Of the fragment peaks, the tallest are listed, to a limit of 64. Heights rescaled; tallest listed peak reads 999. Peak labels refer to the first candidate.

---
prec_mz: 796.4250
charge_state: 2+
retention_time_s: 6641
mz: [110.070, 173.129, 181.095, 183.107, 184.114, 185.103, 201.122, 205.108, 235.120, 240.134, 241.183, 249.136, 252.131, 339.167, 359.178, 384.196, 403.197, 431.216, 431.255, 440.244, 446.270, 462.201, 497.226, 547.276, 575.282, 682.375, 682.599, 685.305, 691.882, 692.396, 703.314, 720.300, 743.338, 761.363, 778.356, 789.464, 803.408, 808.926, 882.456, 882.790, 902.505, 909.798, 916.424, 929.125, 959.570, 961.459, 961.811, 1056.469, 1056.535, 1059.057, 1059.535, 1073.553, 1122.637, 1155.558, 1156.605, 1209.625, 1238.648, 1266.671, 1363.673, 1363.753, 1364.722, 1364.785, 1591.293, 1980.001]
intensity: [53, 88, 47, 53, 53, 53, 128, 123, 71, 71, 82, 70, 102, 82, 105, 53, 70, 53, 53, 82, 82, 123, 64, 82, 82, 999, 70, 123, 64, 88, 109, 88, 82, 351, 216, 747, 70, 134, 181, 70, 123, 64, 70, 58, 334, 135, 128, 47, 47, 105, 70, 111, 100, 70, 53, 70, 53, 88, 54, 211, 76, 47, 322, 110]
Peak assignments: 201.122 [a2] | 446.270 [y4] | 462.201 [internal PGSYG] | 575.282 [internal PGSYGL] | 682.375 [y13^2] | 692.396 [y6] | 789.464 [y7] | 803.408 [b8] | 959.570 [y9] | 1122.637 [y10] | 1266.671 [y12] | 1363.753 [y13]
Hits:
  EVPGSYGLPFVSAIR	secure
Share of listed intensity explained: 39% | Bonds covered: 7 of 14 | Precursor neutral mass: 1590.835 Da | Order not fixed by the main ion series: E1-V2, G4-S5, G7-L8, F10-V11, S12-R15

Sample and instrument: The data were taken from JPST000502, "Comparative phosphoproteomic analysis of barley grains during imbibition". Sample details: organism: Hordeum vulgare; strain: Golden Promise; material: embryo; extract: phosphopeptide enrichment (HAMMOC, titania). Digestion: trypsin. Data acquired on TripleTOF 5600.